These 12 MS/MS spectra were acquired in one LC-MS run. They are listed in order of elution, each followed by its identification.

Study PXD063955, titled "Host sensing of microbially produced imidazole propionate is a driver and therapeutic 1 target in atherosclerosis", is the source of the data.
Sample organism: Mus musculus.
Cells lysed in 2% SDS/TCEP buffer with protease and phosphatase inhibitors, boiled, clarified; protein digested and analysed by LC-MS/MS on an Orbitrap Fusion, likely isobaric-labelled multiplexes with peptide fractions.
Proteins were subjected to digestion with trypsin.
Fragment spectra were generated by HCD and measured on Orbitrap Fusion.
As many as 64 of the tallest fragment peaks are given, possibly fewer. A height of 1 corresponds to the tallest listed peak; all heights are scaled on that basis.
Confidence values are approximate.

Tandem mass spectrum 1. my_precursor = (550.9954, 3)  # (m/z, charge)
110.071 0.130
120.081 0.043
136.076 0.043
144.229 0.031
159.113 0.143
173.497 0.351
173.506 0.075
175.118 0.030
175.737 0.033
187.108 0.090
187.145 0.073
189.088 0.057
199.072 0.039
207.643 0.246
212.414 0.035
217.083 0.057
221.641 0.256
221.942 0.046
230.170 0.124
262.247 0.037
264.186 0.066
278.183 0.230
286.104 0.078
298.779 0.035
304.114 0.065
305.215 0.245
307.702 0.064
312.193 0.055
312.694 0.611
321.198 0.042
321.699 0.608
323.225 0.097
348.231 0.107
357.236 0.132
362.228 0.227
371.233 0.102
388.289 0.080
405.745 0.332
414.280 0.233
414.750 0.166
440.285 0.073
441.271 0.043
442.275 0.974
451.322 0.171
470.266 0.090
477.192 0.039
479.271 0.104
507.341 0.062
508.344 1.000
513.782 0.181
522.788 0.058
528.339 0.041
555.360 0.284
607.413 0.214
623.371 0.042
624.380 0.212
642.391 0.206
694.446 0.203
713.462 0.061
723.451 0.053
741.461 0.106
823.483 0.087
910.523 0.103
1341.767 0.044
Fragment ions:
m/z 451.322: y_1+ +K[+304.2071]
m/z 607.413: y_2+ +R
m/z 694.446: y_3+ +S
m/z 823.483: y_4+ +E
m/z 910.523: y_5+ +S
m/z 741.461: b_4+
Candidate: [+304.2071]-IEPPSESRK[+304.2071]
Probability correct: 90%
Mass error: +2.8 ppm
Share of listed intensity explained: 9%
Backbone bonds with an ion: 5 of 8
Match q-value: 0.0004
Protein: Teashirt homolog 2 (Tshz2, Q68FE9)
Order taken from the database: I1-P4

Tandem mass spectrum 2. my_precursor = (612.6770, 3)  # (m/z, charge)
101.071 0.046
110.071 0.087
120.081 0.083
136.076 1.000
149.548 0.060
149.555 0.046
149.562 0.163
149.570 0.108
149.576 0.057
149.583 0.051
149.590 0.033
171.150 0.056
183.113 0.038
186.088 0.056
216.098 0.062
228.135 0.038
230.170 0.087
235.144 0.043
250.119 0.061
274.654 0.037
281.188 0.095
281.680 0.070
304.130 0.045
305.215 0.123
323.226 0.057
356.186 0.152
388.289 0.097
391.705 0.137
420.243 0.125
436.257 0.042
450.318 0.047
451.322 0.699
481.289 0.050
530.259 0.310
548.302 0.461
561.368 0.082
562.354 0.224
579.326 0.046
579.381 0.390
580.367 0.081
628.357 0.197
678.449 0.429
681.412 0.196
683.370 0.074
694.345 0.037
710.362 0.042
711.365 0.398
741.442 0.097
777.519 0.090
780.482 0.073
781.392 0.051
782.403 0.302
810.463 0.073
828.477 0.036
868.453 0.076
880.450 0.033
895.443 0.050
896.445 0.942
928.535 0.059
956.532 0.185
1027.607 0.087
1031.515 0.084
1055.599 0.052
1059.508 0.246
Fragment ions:
m/z 451.322: y_1+ +K[+304.2071]
m/z 579.381: y_2+ +Q
m/z 678.449: y_3+ +V
m/z 777.519: y_4+ +V
m/z 420.243: b_1+ +[+304.2071]-D
m/z 548.302: b_2+ +Q
m/z 711.365: b_3+ +Y
m/z 782.403: b_4+ +A
m/z 896.445: b_5+ +N
m/z 1059.508: b_6+ +Y
m/z 561.368: y_2-H2O+
m/z 562.354: y_2-NH3+
m/z 281.680: y_2-NH3++
m/z 694.345: b_3-NH3+
m/z 683.370: a_3+
m/z 868.453: a_5+
m/z 1031.515: a_6+
m/z 186.088: int AN
m/z 228.135: int VQ
m/z 101.071: imm Q
m/z 136.076: imm Y
m/z 305.215: cleaved tag
Candidate: [+304.2071]-DQYANYVVQK[+304.2071]
Probability correct: 99%
Mass error: +0.9 ppm
Share of listed intensity explained: 63%
Backbone bonds with an ion: 9 of 9
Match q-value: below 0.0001
Order taken from the database: none

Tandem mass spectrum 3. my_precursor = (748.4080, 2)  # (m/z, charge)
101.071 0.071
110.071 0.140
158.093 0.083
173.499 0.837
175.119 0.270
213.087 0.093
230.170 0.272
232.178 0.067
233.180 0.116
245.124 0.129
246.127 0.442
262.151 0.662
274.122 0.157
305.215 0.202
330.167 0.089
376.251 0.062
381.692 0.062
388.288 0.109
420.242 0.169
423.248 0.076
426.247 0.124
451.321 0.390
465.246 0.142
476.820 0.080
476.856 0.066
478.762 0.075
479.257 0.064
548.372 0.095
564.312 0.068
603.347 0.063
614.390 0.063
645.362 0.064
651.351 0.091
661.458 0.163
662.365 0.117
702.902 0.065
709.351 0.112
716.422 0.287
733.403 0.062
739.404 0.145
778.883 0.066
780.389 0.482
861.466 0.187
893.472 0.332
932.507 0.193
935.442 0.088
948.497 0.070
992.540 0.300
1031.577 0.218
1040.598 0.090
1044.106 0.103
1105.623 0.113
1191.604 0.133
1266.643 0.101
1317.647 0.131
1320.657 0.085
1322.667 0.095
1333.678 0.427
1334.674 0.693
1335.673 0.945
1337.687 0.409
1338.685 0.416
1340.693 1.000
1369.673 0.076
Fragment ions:
m/z 175.119: y_1+ +R
m/z 262.151: y_2+ +S
m/z 603.347: y_5+ +VIE
m/z 716.422: y_6+ +L
m/z 932.507: y_8+ +SE
m/z 1031.577: y_9+ +V
m/z 465.246: b_1+ +[+304.2071]-C[+57.0215]
m/z 564.312: b_2+ +V
m/z 651.351: b_3+ +S
m/z 780.389: b_4+ +E
m/z 893.472: b_5+ +L
m/z 992.540: b_6+ +V
m/z 1105.623: b_7+ +I
m/z 158.093: y_1-NH3+
m/z 245.124: y_2-NH3+
m/z 739.404: precursor-H2O++
m/z 330.167: int SEL
m/z 305.215: cleaved tag
Candidate: [+304.2071]-C[+57.0215]VSELVIESR
Probability correct: 99%
Mass error: -1.5 ppm
Share of listed intensity explained: 29%
Backbone bonds with an ion: 9 of 9
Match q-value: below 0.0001
Protein: Nuclear pore complex protein Nup93 (Nup93, Q8BJ71)
Order taken from the database: none

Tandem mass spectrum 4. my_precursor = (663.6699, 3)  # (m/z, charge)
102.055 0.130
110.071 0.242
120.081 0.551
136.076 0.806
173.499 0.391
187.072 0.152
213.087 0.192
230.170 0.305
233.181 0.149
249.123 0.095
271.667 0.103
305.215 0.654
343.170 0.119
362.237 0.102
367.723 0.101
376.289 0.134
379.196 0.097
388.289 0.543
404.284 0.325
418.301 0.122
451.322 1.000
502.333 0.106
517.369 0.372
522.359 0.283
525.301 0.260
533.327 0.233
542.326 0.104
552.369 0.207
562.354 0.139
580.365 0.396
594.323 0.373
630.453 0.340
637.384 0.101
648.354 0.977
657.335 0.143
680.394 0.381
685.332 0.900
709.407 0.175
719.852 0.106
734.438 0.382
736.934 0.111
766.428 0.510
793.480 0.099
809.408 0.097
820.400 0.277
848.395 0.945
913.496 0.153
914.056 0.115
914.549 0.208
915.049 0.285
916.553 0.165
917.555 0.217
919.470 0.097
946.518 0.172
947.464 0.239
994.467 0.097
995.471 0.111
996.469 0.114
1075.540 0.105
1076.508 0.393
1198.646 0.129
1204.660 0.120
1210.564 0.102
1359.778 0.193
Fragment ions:
m/z 451.322: y_1+ +K[+304.2071]
m/z 580.365: y_2+ +E
m/z 709.407: y_3+ +E
m/z 766.428: y_4+ +G
m/z 913.496: y_5+ +F
m/z 362.237: b_1+ +[+304.2071]-G
m/z 525.301: b_2+ +Y
m/z 685.332: b_3+ +C[+57.0215]
m/z 848.395: b_4+ +Y
m/z 947.464: b_5+ +V
m/z 1076.508: b_6+ +E
m/z 562.354: y_2-H2O+
m/z 657.335: a_3+
m/z 820.400: a_4+
m/z 919.470: a_5+
m/z 102.055: imm E
m/z 120.081: imm F
m/z 136.076: imm Y
m/z 305.215: cleaved tag
Candidate: [+304.2071]-GYC[+57.0215]YVEFGEEK[+304.2071]
Probability correct: 99%
Mass error: +1.6 ppm
Share of listed intensity explained: 45%
Backbone bonds with an ion: 10 of 10
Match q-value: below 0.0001
Protein: Spliceosome associated factor 3, U4/U6 recycling protein (Sart3, Q9JLI8)
Order taken from the database: none

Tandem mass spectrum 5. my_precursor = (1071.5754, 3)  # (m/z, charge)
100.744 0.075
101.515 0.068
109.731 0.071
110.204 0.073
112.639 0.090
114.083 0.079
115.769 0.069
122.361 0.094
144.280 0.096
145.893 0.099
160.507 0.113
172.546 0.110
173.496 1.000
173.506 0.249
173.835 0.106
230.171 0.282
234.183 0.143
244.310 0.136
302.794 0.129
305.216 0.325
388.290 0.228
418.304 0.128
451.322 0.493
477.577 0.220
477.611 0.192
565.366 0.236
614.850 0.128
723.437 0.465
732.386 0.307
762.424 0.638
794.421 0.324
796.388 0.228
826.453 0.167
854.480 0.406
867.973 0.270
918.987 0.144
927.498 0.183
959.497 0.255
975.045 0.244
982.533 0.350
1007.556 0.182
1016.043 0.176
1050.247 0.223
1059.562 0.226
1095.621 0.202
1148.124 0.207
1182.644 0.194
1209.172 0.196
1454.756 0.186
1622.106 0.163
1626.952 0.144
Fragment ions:
m/z 451.322: y_1+ +K[+304.2071]
m/z 565.366: y_2+ +N
m/z 723.437: y_4+ +GT
m/z 854.480: y_5+ +M
m/z 982.533: y_6+ +Q
m/z 1095.621: y_7+ +L
m/z 1182.644: y_8+ +S
m/z 1209.172: y_16++
m/z 796.388: b_4+
m/z 614.850: b_5++ +K[+304.2071]
m/z 794.421: b_8++ +PFD
m/z 959.497: b_11++ +QTT
m/z 1016.043: b_12++ +I
m/z 1059.562: b_13++ +S
m/z 732.386: b_4-CH4SO+
m/z 1050.247: precursor-CH4SO+++
m/z 305.216: cleaved tag
Candidate: [+304.2071]-M[+15.9949]QTDK[+304.2071]PFDQTTISLQMGTNK[+304.2071]
Probability correct: 99%
Mass error: +0.2 ppm
Share of listed intensity explained: 43%
Backbone bonds with an ion: 11 of 19
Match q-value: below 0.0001
Protein: Calponin-3 (Cnn3, Q9DAW9)
Order taken from the database: M1-D4, P6-D8, Q9-T11, G17-T18

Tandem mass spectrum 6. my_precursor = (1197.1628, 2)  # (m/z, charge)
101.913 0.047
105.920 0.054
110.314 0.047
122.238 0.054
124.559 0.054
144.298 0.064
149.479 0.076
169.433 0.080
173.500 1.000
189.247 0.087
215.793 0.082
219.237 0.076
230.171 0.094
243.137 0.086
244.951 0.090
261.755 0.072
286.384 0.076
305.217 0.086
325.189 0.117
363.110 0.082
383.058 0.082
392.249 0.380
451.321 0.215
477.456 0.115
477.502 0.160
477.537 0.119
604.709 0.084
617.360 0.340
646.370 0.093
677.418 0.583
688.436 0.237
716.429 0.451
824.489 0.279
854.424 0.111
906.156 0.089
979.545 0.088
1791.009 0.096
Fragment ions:
m/z 451.321: y_1+ +K[+304.2071]
m/z 677.418: y_3+ +PE
m/z 824.489: y_4+ +F
m/z 392.249: b_1+ +[+304.2071]-S
m/z 617.360: b_3+ +PQ
m/z 716.429: b_4+ +V
m/z 688.436: a_4+
m/z 325.189: int PQV
m/z 305.217: cleaved tag
Candidate: [+304.2071]-SPQVPAAQQMLNFPEK[+304.2071]
Probability correct: 90%
Mass error: +1.7 ppm
Share of listed intensity explained: 45%
Backbone bonds with an ion: 6 of 15
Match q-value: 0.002
Protein: SWI/SNF complex subunit SMARCC1 (Smarcc1, P97496)
Order taken from the database: P2-Q3, P5-N12, P14-E15

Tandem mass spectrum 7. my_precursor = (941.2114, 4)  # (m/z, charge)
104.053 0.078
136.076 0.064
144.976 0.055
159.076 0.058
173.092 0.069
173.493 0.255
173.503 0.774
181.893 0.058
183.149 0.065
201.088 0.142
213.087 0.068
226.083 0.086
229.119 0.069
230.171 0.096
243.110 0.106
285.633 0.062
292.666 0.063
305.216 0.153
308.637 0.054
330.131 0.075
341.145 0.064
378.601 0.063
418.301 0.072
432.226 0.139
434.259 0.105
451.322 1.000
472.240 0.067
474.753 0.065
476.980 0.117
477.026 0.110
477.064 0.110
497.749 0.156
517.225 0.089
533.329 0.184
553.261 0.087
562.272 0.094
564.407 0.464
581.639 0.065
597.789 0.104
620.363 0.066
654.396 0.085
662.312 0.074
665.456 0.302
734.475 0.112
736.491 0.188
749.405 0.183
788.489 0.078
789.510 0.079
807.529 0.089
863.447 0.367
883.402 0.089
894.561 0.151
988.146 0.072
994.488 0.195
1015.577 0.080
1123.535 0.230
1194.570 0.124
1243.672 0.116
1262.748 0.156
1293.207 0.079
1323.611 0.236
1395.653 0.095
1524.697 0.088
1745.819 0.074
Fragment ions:
m/z 451.322: y_1+ +K[+304.2071]
m/z 564.407: y_2+ +I
m/z 665.456: y_3+ +T
m/z 736.491: y_4+ +A
m/z 807.529: y_5+ +A
m/z 894.561: y_6+ +S
m/z 434.259: b_1+ +[+304.2071]-E
m/z 533.329: b_2+ +V
m/z 620.363: b_3+ +S
m/z 749.405: b_4+ +E
m/z 863.447: b_5+ +N
m/z 994.488: b_6+ +M
m/z 1123.535: b_7+ +E
m/z 1194.570: b_8+ +A
m/z 1323.611: b_9+ +E
m/z 159.076: int GT
m/z 173.092: int TA
m/z 201.088: int EA
m/z 229.119: int VE
m/z 243.110: int NQ
m/z 330.131: int EAE
m/z 104.053: imm M
m/z 305.216: cleaved tag
Candidate: [+304.2071]-EVSENMEAEAENQAESQTAEGTVESAATIK[+304.2071]
Probability correct: 99%
Mass error: +2.2 ppm
Share of listed intensity explained: 51%
Backbone bonds with an ion: 15 of 29
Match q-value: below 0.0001
Protein: Nuclear autoantigenic sperm protein (Nasp, Q99MD9)
Order taken from the database: A10-E24

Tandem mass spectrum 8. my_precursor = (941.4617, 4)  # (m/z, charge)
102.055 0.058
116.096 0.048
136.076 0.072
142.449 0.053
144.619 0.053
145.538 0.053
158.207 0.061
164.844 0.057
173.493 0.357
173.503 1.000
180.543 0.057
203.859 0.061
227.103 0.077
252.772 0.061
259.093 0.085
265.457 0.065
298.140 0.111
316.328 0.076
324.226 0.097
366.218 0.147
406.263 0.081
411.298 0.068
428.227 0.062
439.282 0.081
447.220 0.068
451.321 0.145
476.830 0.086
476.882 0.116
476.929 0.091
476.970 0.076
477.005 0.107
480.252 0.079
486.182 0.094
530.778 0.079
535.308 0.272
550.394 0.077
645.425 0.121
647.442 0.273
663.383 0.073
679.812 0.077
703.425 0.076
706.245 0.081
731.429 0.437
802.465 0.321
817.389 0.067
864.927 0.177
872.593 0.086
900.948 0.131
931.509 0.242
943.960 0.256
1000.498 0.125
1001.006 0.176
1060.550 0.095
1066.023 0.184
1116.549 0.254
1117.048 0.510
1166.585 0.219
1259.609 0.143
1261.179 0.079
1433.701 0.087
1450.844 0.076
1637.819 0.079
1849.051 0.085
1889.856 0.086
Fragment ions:
m/z 480.252: y_7++
m/z 864.927: y_14++
m/z 943.960: y_16++ +SA
m/z 1000.498: y_17++ +L
m/z 1066.023: y_18++ +M
m/z 1116.549: y_19++ +T
m/z 406.263: b_1+ +[+304.2071]-T
m/z 535.308: b_2+ +E
m/z 731.429: b_4+ +PV
m/z 802.465: b_5+ +A
m/z 931.509: b_6+ +E
m/z 1060.550: b_7+ +E
m/z 298.140: int APE
m/z 102.055: imm E
m/z 1001.006: y_17++ 13C
m/z 1117.048: y_19++ 13C
Candidate: [+304.2071]-TEPVAEEGEDAVTMLSAPEALTEEEQEELRR
Probability correct: 90%
Mass error: +1.7 ppm
Share of listed intensity explained: 38%
Backbone bonds with an ion: 12 of 30
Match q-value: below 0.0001
Protein: Tumor protein D52 (Tpd52, Q62393)
Order taken from the database: P3-V4, G8-V12, S16-A17, P18-E24, E25-R31

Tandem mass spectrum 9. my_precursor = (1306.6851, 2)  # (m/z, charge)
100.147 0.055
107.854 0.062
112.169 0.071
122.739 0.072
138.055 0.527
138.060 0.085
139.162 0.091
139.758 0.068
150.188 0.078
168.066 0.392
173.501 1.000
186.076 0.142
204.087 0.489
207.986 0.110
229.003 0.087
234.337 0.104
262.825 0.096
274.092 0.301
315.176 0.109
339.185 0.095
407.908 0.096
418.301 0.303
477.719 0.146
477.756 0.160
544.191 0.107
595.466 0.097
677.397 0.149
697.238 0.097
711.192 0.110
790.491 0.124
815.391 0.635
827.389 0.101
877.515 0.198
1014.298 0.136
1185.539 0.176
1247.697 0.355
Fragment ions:
m/z 815.391: y_9+
m/z 418.301: b_1+ +[+304.2071]-L
m/z 677.397: b_3+ +VC[+57.0215]
m/z 790.491: b_4+ +L
m/z 877.515: b_5+ +S
m/z 1247.697: b_8+ +LQE
Candidate: [+304.2071]-LVC[+57.0215]LSLQEPELPNPPQASAASS
Probability correct: 90%
Mass error: +2.6 ppm
Share of listed intensity explained: 25%
Backbone bonds with an ion: 6 of 21
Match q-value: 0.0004
Protein: CST complex subunit CTC1 (Ctc1, Q5SUQ9)
Order taken from the database: V2-C3, L6-E8, P9-N13, P14-S22

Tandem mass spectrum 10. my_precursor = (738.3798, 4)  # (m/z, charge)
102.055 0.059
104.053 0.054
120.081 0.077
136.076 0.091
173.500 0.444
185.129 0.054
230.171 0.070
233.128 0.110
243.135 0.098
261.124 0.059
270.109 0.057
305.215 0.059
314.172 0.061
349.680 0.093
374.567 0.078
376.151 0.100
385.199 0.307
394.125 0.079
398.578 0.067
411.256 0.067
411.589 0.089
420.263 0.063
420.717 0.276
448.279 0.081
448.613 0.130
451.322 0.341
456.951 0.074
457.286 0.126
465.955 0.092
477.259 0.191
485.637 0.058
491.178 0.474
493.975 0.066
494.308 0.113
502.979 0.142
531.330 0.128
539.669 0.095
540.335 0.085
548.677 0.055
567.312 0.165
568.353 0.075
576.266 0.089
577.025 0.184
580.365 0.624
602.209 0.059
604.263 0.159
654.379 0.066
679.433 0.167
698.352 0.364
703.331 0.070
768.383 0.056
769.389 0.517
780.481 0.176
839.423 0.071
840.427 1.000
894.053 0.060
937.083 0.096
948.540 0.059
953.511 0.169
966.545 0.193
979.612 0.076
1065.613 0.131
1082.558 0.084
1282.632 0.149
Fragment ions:
m/z 451.322: y_1+ +K[+304.2071]
m/z 580.365: y_2+ +E
m/z 679.433: y_3+ +V
m/z 780.481: y_4+ +T
m/z 966.545: y_6+ +GE
m/z 1065.613: y_7+ +V
m/z 567.312: b_2+ +[+304.2071]-DF
m/z 698.352: b_3+ +M
m/z 769.389: b_4+ +A
m/z 840.427: b_5+ +A
m/z 953.511: b_6+ +L
m/z 1082.558: b_7+ +E
m/z 1282.632: b_9+ +AE
m/z 948.540: y_6-H2O+
m/z 185.129: int AL
m/z 233.128: int PY-CO
m/z 243.135: int LE
m/z 261.124: int PY
m/z 314.172: int ALE
m/z 376.151: int PYD
m/z 394.125: int YDD
m/z 491.178: int PYDD
m/z 604.263: int PYDDI
m/z 703.331: int PYDDIV
m/z 102.055: imm E
m/z 104.053: imm M
m/z 120.081: imm F
m/z 136.076: imm Y
m/z 305.215: cleaved tag
Candidate: [+304.2071]-DFMAALEAEPYDDIVGETVEK[+304.2071]
Probability correct: 99%
Mass error: +2.9 ppm
Share of listed intensity explained: 60%
Backbone bonds with an ion: 13 of 20
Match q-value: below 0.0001
Protein: Microtubule-associated protein 4 (Map4, P27546)
Order taken from the database: D1-F2, A8-E9, P10-I14, G16-E17

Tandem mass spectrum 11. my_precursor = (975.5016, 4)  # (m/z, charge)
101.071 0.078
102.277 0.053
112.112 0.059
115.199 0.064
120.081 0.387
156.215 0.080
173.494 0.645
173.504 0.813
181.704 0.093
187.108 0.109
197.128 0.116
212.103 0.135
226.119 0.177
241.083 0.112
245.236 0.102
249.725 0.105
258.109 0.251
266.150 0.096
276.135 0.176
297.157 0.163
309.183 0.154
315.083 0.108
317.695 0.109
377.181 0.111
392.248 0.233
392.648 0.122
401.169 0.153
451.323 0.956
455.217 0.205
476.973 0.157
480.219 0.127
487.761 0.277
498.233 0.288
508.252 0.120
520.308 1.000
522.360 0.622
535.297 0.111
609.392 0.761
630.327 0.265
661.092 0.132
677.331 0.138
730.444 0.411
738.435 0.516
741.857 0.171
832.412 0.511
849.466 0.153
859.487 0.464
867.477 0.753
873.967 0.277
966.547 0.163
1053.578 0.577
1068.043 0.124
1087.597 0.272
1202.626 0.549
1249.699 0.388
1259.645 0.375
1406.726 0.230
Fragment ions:
m/z 451.323: y_1+ +K[+304.2071]
m/z 522.360: y_2+ +A
m/z 609.392: y_3+ +S
m/z 738.435: y_4+ +E
m/z 867.477: y_5+ +E
m/z 966.547: y_6+ +V
m/z 1053.578: y_7+ +S
m/z 1249.699: y_9+ +PV
m/z 873.967: y_15++
m/z 392.248: b_1+ +[+304.2071]-S
m/z 520.308: b_2+ +Q
m/z 730.444: b_4+ +PL
m/z 859.487: b_5+ +E
m/z 1087.597: b_7+ +DL
m/z 1202.626: b_8+ +D
m/z 1259.645: b_9+ +G
m/z 1406.726: b_10+ +F
m/z 849.466: y_5-H2O+
m/z 187.108: int VS
m/z 197.128: int PV
m/z 212.103: int NP
m/z 226.119: int QP
m/z 258.109: int QE
m/z 276.135: int FQ
m/z 297.157: int PAGA
m/z 377.181: int FQT
m/z 401.169: int DLDG
m/z 455.217: int PLED
m/z 498.233: int PAGASN
m/z 101.071: imm Q
m/z 120.081: imm F
Candidate: [+304.2071]-SQPLEDLDGFQELFQTPAGASNPVSVEESAK[+304.2071]
Probability correct: 99%
Mass error: +0.1 ppm
Share of listed intensity explained: 69%
Backbone bonds with an ion: 17 of 30
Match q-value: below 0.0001
Protein: Proliferation marker protein Ki-67 (Mki67, E9PVX6)
Order taken from the database: P3-L4, D6-L7, Q11-T16, P17-N22, P23-V24

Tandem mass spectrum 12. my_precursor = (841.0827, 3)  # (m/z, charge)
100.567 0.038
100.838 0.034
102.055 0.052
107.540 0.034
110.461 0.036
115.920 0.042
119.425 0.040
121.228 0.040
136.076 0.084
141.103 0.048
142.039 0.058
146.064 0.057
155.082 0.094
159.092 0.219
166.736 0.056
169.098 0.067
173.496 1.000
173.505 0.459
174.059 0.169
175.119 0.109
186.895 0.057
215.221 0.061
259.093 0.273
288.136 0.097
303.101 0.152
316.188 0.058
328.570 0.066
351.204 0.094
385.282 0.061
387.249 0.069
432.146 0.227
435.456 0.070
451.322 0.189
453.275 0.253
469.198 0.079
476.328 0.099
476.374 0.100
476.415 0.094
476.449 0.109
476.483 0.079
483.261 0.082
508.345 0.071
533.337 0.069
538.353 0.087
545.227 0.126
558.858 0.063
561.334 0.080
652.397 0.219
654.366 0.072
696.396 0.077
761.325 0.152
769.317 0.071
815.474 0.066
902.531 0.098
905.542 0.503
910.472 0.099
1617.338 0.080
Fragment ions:
m/z 451.322: y_1+ +K[+304.2071]
m/z 538.353: y_2+ +S
m/z 652.397: y_3+ +N
m/z 905.542: y_6+ +PGV
m/z 453.275: y_6++
m/z 174.059: b_1+ +[+42.0106]-M
m/z 303.101: b_2+ +E
m/z 432.146: b_3+ +E
m/z 545.227: b_4+ +L
m/z 146.064: a_1+
m/z 102.055: imm E
m/z 159.092: imm W
Candidate: [+42.0106]-MEELDC[+57.0215]EPAVTWIPGVNSK[+304.2071]
Probability correct: 90%
Mass error: +2.4 ppm
Share of listed intensity explained: 32%
Backbone bonds with an ion: 8 of 18
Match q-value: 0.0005
Protein: Nuclear pore complex protein Nup85 (Nup85, Q8R480)
Order taken from the database: D5-I13, P14-V16